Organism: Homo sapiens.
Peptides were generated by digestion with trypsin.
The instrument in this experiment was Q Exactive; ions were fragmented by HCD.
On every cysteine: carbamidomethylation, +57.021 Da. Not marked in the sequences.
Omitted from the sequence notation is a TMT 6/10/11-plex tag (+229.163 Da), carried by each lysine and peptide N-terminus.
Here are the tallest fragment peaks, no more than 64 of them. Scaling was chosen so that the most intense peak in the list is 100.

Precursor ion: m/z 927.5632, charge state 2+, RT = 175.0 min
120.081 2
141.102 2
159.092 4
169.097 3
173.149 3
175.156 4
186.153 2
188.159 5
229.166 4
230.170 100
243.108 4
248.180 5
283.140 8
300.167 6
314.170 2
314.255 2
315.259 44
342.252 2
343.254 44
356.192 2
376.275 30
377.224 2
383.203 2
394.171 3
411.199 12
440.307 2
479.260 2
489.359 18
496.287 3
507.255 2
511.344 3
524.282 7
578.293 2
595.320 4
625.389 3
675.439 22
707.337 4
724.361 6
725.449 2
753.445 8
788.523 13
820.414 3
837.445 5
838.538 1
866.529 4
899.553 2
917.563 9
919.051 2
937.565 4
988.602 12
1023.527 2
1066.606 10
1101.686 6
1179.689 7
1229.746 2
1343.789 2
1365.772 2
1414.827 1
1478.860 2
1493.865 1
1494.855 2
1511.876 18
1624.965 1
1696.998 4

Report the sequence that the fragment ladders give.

The precursor ion (m/z 927.5632, charge 2+) has a neutral mass of 1853.112 Da.

y ions: C-terminus first, starting mass water plus a proton (19.018):
y1 376.275: +357.257 = K(+229.16)
y2 489.359: +113.084 = L/I
y3 675.439: +186.080 = W
y4 788.523: +113.084 = L/I
y5 917.563: +129.040 = E
y6 988.602: +71.039 = A
y7 1101.686: +113.084 = L/I
y8 1229.746: +128.060 = Q
y9 1343.789: +114.043 = N
y10 1414.827: +71.038 = A
y11 1511.876: +97.049 = P
Subtracting the last y ion from MH+: 342.24 = L/I with the terminal +229.16

The b series is read from the N-terminus and starts from a proton (1.007):
b1 343.254: +342.247 = L/I with the terminal +229.16
b2 440.307: +97.053 = P
b3 511.344: +71.037 = A
b4 625.389: +114.045 = N
b5 753.445: +128.056 = Q
b6 866.529: +113.084 = L/I
b7 937.565: +71.036 = A
b8 1066.606: +129.041 = E
b9 1179.689: +113.083 = L/I
b10 1365.772: +186.083 = W
b11 1478.860: +113.088 = L/I
Taking water and the last b ion from MH+ leaves 357.25 = K(+229.16)

Peptide match IPANQLAELWLK; calc. mass 1853.118 Da. The steps do not tell L from I, so the letters chosen there are not shown by the ladders.

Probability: 99%
Interpreted peaks: {"cleaved tag": 230.170, "b1+": 343.254, "a1+": 315.259, "y1+": 376.275, "y3+": 675.439, "y11+": 1511.876, "y2+": 489.359, "y4+": 788.523, "int. PANQ": 411.199, "y6+": 988.602, "b8+": 1066.606, "y5+": 917.563, "b5+": 753.445, "int. PAN": 283.140, "int. PANQL": 524.282, "b9+": 1179.689, "y7+": 1101.686, "b6+": 866.529, "int. PANQLA": 595.320, "imm W": 159.092, "b7+": 937.565, "int. NQ": 243.108, "b4+": 625.389, "int. PA": 169.097, "b3+": 511.344, "b10+": 1365.772, "a5+": 725.449, "y8+": 1229.746, "y9+": 1343.789, "b2+": 440.307, "int. PA-CO": 141.102, "int. LAE": 314.170, "p-NH3++": 919.051, "y5-H2O+": 899.553, "y11-NH3+": 1494.855, "b11+": 1478.860, "int. NQL": 356.192, "a6+": 838.538, "y10+": 1414.827, "y11-H2O+": 1493.865}